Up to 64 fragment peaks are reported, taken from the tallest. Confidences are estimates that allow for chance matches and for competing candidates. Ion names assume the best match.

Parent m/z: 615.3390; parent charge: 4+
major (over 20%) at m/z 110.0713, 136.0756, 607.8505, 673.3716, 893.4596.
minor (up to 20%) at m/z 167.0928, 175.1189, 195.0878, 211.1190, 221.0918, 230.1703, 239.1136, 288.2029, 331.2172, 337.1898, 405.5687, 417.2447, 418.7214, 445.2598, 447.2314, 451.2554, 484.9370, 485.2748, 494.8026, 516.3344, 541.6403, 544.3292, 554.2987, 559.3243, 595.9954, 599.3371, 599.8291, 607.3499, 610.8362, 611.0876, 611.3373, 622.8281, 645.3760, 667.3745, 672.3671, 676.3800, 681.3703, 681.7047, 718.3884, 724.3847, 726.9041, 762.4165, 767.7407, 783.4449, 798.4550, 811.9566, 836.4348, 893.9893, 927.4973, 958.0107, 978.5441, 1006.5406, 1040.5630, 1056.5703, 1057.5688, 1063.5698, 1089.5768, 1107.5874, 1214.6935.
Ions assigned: 110.0713 -> imm(H), 136.0756 -> imm(Y), 175.1189 -> y1, 211.1190 -> internal TH-CO, 221.0918 -> internal YG, 230.1703 -> intact tag, 239.1136 -> internal TH, 288.2029 -> y2, 331.2172 -> b1, 405.5687 -> y8+++, 417.2447 -> y3, 445.2598 -> b2, 451.2554 -> y9+++, 484.9370 -> y10+++, 485.2748 -> y10+++ isotope, 494.8026 -> y6++, 516.3344 -> a3, 541.6403 -> y12+++, 544.3292 -> b3, 559.3243 -> y7++, 595.9954 -> y13+++, 599.3371 -> y8-NH3++, 607.8505 -> y8++, 610.8362 -> prec-H2O++++, 611.0876 -> prec-NH3++++, 611.3373 -> prec-NH3++++ isotope, 622.8281 -> b9++, 645.3760 -> a4, 667.3745 -> y9-H2O++, 673.3716 -> b4, 676.3800 -> y9++, 681.3703 -> b14+++, 681.7047 -> b14+++ isotope, 718.3884 -> y10-NH3++, 724.3847 -> b15+++, 726.9041 -> y10++, 783.4449 -> y11++, 798.4550 -> internal PEVK(+229.16)D, 811.9566 -> y12++, 836.4348 -> b5, 893.4596 -> b6, 927.4973 -> internal PEVK(+229.16)DE, 958.0107 -> y14++, 978.5441 -> a7, 1006.5406 -> b7, 1089.5768 -> b8-H2O, 1107.5874 -> b8, 1214.6935 -> y8
Best hit: (+229.16)-TNVEYGLTHPEVK(+229.16)DELR
Estimated probability: 99%
Other possibilities: none close
Monoisotopic mass: 2457.3269 Da; Precursor mass error: -0.0 ppm; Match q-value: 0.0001; Precursor neutral mass: 2457.327 Da

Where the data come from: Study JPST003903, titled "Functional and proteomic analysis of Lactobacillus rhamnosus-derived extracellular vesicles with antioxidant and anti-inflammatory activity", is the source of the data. The biological source of the sample is Lacticaseibacillus rhamnosus. Sample details: strain: BS-Pro-8 (KCTC 15876BP); material: bacterial vesicles (extracellular vesicles and cell-derived vesicles, pooled); method: TMT 6-plex, nano-LC C18, Orbitrap Exploris 480; tmt channels: extracellular vesicles and cell-derived vesicles. The protease used was trypsin. Method used for fragmentation: HCD.